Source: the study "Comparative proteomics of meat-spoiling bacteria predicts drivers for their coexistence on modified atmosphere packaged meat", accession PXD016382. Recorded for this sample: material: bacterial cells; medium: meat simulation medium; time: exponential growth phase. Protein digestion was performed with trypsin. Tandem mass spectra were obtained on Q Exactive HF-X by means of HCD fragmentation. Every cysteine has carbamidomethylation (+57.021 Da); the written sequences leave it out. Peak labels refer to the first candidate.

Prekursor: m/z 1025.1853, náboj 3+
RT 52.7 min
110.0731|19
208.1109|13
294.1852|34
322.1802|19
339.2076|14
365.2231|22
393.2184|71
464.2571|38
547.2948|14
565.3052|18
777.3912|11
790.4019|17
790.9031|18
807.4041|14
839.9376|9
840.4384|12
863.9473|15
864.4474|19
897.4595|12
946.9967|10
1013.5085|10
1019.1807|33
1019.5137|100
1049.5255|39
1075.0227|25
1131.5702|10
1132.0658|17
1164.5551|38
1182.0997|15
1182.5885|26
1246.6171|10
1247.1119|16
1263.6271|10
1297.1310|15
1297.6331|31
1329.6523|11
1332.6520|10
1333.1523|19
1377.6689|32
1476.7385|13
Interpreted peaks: 1049.5255 -> y12 | 1164.5551 -> y13 +N(deam) | 1263.6271 -> y14 +V | 1377.6689 -> y15 +N | 1476.7385 -> y16 +V | 807.4041 -> y17++ +H | 863.9473 -> y18++ +I | 1075.0227 -> y22++ | 1131.5702 -> y23++ +L | 1182.0997 -> y24++ +T | 1246.6171 -> y25++ +E | 1297.1310 -> y26++ +T | 1332.6520 -> y27++ +A | 339.2076 -> b3 +QPL | 208.1109 -> b2-H2O | 322.1802 -> b3-NH3 | 393.2184 -> b4-NH3 | 464.2571 -> b5-NH3 | 565.3052 -> b6-NH3 | 1329.6523 -> b13-H2O | 790.4019 -> b15-H2O++ | 839.9376 -> b16-H2O++ | 897.4595 -> b17-NH3++ | 1019.1807 -> precursor-H2O+++ | 1019.5137 -> precursor-NH3+++ | 110.0731 -> immonium H | 790.9031 -> b15-H2O++ iso1 | 840.4384 -> b16-H2O++ iso1 | 864.4474 -> y18++ iso1 | 1132.0658 -> y23++ iso1 | 1247.1119 -> y25++ iso1 | 1297.6331 -> y26++ iso1 | 1333.1523 -> y27++ iso1
Candidates, best first:
- QPLAATETLGSYDIHVNVN(deam)GGGFTGQAGAAR (prob. 90%)
Mods: deamidation on N19
Molecular formula: C132H205N39O46
Theoretical neutral mass: 3072.4901 Da
Error: +14.3 ppm
Cleavages seen: 14 of 30
Protein: Small ribosomal subunit protein uS9 (rpsI, A0A2R7ZUI6)
Organism: Carnobacterium divergens
Measured neutral mass: 3072.534 Da
Stretches of unproven order: Q1-L3, G10-D13, G20-R31